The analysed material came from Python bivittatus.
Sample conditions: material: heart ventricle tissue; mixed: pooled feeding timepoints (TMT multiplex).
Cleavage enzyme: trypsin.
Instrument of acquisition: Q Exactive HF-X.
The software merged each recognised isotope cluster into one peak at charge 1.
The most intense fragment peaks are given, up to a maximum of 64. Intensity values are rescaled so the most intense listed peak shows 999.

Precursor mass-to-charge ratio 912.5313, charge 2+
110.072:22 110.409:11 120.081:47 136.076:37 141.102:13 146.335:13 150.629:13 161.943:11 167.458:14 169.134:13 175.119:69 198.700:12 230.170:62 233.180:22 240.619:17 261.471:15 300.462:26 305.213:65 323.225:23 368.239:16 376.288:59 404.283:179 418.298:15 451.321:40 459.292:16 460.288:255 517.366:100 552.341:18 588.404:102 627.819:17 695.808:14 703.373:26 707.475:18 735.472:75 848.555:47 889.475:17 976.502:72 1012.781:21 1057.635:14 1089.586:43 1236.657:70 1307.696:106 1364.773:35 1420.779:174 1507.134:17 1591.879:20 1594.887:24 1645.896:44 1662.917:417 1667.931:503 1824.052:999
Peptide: (+304.21)-VLAFLSSVAGDALTR (confidence 99%)
Mods: a TMTpro tag on the N-terminus | Backbone bonds with an ion: 9 of 14 | Observed mass: 1823.048 Da | Order not shown by the fragments: S7-V8, A9-D11, A12-T14
Interpreted peaks:
175.119  y1
460.288  y4
703.373  y7
889.475  y9
976.502  y10
1089.586  y11
1236.657  y12
1307.696  y13
1420.779  y14
404.283  b1
517.366  b2
588.404  b3
735.472  b4
848.555  b5
1364.773  b11
376.288  a1
707.475  a4
1824.052  precursor
120.081  imm(F)
305.213  tag ion